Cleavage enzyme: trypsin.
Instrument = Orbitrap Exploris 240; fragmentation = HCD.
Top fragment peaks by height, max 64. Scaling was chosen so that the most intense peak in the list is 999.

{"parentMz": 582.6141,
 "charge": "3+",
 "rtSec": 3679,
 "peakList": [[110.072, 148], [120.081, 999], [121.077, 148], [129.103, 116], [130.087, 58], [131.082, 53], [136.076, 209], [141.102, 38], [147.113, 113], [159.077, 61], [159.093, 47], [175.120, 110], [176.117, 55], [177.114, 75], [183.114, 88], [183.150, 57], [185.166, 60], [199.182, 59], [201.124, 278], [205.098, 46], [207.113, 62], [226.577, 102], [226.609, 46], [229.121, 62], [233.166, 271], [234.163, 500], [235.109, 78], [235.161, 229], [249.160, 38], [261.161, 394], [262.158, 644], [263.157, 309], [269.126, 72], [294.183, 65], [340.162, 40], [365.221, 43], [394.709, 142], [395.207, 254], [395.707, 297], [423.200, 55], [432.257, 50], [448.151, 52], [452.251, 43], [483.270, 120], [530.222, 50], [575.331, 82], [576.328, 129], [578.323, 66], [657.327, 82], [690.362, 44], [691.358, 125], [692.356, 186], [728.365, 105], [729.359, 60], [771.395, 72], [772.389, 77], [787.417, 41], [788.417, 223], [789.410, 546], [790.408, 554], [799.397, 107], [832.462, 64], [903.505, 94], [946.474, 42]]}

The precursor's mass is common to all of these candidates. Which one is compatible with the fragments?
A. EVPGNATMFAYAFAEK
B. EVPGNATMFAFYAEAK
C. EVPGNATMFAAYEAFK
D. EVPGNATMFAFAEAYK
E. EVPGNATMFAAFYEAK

(C)
Matches among the b and y ions: 5 for A, 5 for B, 9 for C, 5 for D and 6 for E.

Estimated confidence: secure, 99%
Annotation:
- y1, 147.113
- y2, 294.183
- y3, 365.221
- y3^2, 183.114
- y5, 657.327
- y6, 728.365
- y7, 799.397
- y8, 946.474
- b2, 229.121
- y1-18, 129.103
- y1-17, 130.087
- a2, 201.124
- PGN internal, 269.126
- PGNA internal, 340.162
- immonium F, 120.081
- immonium Y, 136.076